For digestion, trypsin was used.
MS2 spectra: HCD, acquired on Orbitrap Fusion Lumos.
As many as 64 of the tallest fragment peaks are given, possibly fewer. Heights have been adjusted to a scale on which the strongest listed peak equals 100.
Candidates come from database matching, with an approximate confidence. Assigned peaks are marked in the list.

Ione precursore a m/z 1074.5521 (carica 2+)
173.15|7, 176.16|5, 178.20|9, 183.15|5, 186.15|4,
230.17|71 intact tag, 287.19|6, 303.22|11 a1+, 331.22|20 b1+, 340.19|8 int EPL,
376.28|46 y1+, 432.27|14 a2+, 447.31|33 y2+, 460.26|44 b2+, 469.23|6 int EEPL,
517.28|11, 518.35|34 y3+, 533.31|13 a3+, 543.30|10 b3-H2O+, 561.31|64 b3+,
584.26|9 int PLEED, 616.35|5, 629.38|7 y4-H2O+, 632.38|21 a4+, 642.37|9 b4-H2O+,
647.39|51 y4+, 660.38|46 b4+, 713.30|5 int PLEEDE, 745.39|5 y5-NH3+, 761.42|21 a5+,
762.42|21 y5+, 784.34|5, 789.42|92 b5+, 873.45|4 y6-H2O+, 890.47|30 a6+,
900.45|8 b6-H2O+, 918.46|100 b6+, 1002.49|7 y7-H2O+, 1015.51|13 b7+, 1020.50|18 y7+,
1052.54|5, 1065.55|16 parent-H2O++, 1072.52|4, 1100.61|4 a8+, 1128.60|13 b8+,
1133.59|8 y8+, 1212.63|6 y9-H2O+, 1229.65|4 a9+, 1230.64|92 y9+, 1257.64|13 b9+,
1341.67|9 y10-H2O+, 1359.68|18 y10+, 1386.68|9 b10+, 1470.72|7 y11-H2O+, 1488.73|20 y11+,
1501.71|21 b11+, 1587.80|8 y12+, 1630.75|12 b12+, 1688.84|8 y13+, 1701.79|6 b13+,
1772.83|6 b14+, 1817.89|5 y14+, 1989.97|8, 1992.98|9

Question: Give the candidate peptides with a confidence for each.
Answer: (tmt)-TETVEEPLEEDEAAK(tmt)
Estimated confidence: firm

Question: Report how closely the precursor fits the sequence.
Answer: Using the theoretical m/z of 1074.5516, one obtains an error of +0.4 ppm.

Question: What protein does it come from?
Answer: Endoplasmin (Hsp90b1, P08113), residues 286 to 300.

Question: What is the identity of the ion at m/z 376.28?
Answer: m/z 376.28, ion y1+, the last residue (K), charge 1+.